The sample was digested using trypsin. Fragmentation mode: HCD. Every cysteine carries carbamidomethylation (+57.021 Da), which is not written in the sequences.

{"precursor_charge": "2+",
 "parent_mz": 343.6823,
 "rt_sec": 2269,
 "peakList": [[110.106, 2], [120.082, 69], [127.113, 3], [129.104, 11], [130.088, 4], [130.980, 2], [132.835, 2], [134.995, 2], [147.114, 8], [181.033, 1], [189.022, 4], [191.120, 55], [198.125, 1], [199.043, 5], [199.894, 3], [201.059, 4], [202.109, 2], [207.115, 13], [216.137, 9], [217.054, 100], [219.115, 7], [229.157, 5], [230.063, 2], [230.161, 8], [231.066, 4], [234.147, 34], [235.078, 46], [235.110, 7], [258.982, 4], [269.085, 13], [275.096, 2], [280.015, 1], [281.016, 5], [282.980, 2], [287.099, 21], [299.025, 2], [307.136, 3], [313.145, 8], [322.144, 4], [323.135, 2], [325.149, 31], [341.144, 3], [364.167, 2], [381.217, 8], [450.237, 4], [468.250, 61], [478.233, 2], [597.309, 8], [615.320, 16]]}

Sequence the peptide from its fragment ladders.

From precursor m/z 343.6823 and charge 2+, the neutral mass comes to 685.350 Da.

y series (read from the C-terminus; start 19.018, water plus a proton):
y1 147.114: +128.096 = K
y2 234.147: +87.033 = S
y3 381.217: +147.070 = F
y4 468.250: +87.033 = S
y5 615.320: +147.070 = F
Interval from the last y ion to the full peptide (MH+): 71.04 = A

Spectrum assigned to AFSFSK (calc. 685.344 Da).

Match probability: 99%
Matched peaks: immonium F (120.082); y4 (468.250); a2 (191.120); y2 (234.147); y5 (615.320); internal FS-CO (207.115); y1-H2O (129.104); y2-H2O (216.137); y5-H2O (597.309); y1 (147.114); y3 (381.217); internal FS (235.110); b2 (219.115); y1-NH3 (130.088); internal SFS (322.144); y4-H2O (450.237)